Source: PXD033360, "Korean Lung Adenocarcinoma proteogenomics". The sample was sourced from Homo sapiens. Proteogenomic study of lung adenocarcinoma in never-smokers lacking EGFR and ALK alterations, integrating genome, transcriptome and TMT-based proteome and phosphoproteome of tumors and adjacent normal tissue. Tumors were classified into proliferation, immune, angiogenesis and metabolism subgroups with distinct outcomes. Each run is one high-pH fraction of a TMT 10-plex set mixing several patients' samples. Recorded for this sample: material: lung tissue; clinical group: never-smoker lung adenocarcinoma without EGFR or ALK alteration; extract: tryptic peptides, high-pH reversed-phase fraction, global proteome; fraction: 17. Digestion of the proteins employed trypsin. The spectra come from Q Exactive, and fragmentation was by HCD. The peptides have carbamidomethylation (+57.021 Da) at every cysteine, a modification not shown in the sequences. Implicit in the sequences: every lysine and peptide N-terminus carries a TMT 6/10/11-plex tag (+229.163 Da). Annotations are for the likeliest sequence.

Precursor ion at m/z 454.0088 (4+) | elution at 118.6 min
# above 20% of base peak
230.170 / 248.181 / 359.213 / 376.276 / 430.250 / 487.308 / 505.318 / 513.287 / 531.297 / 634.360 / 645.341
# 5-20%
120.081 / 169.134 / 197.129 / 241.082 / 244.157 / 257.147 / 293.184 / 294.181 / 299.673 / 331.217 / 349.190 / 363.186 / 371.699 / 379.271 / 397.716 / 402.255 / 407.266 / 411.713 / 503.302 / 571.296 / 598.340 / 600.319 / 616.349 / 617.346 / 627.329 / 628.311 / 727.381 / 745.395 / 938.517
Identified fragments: 376.276 y1 +K | 505.318 y2 +E | 634.360 y3 +E | 359.213 b1 +E | 430.250 b2 +A | 531.297 b3 +T | 645.341 b4 +N | 938.517 b7 +PPV | 487.308 y2-H2O | 244.157 y2-H2O++ | 616.349 y3-H2O | 745.395 y4-NH3 | 513.287 b3-H2O | 627.329 b4-H2O | 628.311 b4-NH3 | 331.217 a1 | 402.255 a2 | 503.302 a3 | 617.346 a4 | 169.134 int(PV-CO) | 197.129 int(PV) | 294.181 int(PPV) | 407.266 int(PPVI) | 230.170 cleaved tag
Best candidate: EATNPPVIQEEK [near certain, 99%]
PTMs: only the fixed ones; Mass error: +1.4 ppm; Explained intensity: 78%; Bonds covered: 8 of 11; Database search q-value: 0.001; Source protein: Protein disulfide-isomerase A3 (PDIA3, P30101); Residues: 483-494; Protein's organism: Homo sapiens; Order taken from the database: P5-V7, I8-Q9